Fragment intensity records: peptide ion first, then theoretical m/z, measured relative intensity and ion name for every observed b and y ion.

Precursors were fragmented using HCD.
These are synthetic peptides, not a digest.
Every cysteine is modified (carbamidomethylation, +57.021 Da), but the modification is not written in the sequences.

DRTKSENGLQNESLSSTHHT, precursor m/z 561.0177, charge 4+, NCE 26
120.0655: 9 = y1+
257.1244: 6 = y2+
291.6352: 5 = y5++
335.1512: 23 = y6++
359.1799: 3 = b6++
391.6932: 9 = y7++
394.1833: 6 = y3+
415.2057: 5 = b11+++
435.2092: 14 = y8++
458.2199: 26 = b12+++
487.2306: 31 = b13+++
495.2310: 6 = y4+
501.2542: 17 = b9++
524.9253: 5 = b14+++
553.9359: 20 = b15+++
565.2834: 40 = b10++
582.2631: 31 = y5+
622.3049: 60 = b11++
669.2951: 100 = y6+
686.8262: 49 = b12++
705.8340: 6 = y13++
708.0018: 6 = b19+++
730.3422: 69 = b13++
782.3792: 31 = y7+
786.8843: 14 = b14++
869.4112: 22 = y8+

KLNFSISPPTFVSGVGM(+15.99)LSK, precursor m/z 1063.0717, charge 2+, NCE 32
147.1128: 7 = y1+
234.1448: 20 = y2+
242.1863: 7 = b2+
347.2289: 9 = y3+
356.2292: 20 = b3+
494.2643: 9 = y4+
503.2976: 28 = b4+
551.2858: 32 = y5+
590.3297: 32 = b5+
668.3525: 22 = y13++
703.4138: 59 = b6+
707.3756: 24 = y7+
790.4457: 100 = b7+
794.4077: 35 = y8+
893.4761: 18 = y9+
1238.6449: 7 = y12+
1331.7358: 8 = b12+
1335.6978: 97 = y13+
1422.7297: 53 = y14+

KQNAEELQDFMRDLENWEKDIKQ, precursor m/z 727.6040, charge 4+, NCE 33
147.0764: 58 = y1+
257.1608: 29 = b2+
275.1714: 58 = y2+
286.1454: 12 = b5++
316.1923: 17 = y5++
350.6667: 8 = b6++
388.2554: 63 = y3+
407.2087: 8 = b7++
442.2408: 17 = b4+
473.7533: 12 = y7++
503.2824: 21 = y4+
530.7747: 17 = y8++
571.2834: 29 = b5+
617.9734: 17 = y14+++
631.3774: 38 = y5+
651.8381: 4 = y10++
700.3260: 75 = b6+
709.3515: 4 = y11++
736.6967: 4 = y17+++
760.4199: 21 = y6+
803.3699: 21 = b13++
813.4101: 25 = b7+
822.7250: 8 = y19+++
840.7202: 100 = b20+++
846.4041: 12 = y20+++
859.9120: 17 = b14++
878.4149: 25 = b21+++
884.4184: 17 = y21+++
921.1132: 33 = b22+++
924.4332: 42 = b15++
926.4565: 12 = y14++
946.4993: 4 = y7+
981.4547: 50 = b16++
983.9700: 17 = y15++
1047.9993: 12 = y16++
1056.4956: 12 = b9+
1074.4944: 17 = b17++
1104.5414: 8 = y17++
1139.0156: 12 = b18++
1169.0626: 8 = y18++
1203.5641: 4 = b10+
1233.5839: 4 = y19++

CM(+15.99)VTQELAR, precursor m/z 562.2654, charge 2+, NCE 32
175.1190: 13 = y1+
246.1561: 11 = y2+
308.0733: 51 = b2+
359.2401: 13 = y3+
407.1418: 13 = b3+
482.2500: 1 = y8++
488.2827: 18 = y4+
508.1894: 3 = b4+
616.3413: 32 = y5+
717.3890: 99 = y6+
765.2906: 1 = b6+
816.4574: 100 = y7+
963.4928: 5 = y8+

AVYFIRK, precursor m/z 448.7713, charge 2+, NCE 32
147.1128: 2 = y1+
171.1128: 15 = b2+
282.1868: 3 = y4++
303.2139: 4 = y2+
334.1761: 3 = b3+
363.7185: 22 = y5++
413.2527: 4 = y6++
416.2980: 19 = y3+
563.3664: 48 = y4+
726.4297: 100 = y5+
825.4981: 3 = y6+

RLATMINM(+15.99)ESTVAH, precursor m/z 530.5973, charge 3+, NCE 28
156.0768: 100 = y1+
227.1139: 22 = y2+
326.1823: 13 = y3+
341.2296: 5 = b3+
343.7045: 3 = b6++
395.6736: 10 = y7++
400.7260: 3 = b7++
427.2299: 16 = y4+
442.2773: 22 = b4+
452.6951: 16 = y8++
474.2437: 21 = b8++
514.2620: 49 = y5+
538.7650: 3 = b9++
573.3177: 97 = b5+
643.3046: 27 = y6+
660.7997: 5 = y12++
686.4018: 51 = b6+
790.3400: 13 = y7+
800.4447: 29 = b7+
904.3829: 16 = y8+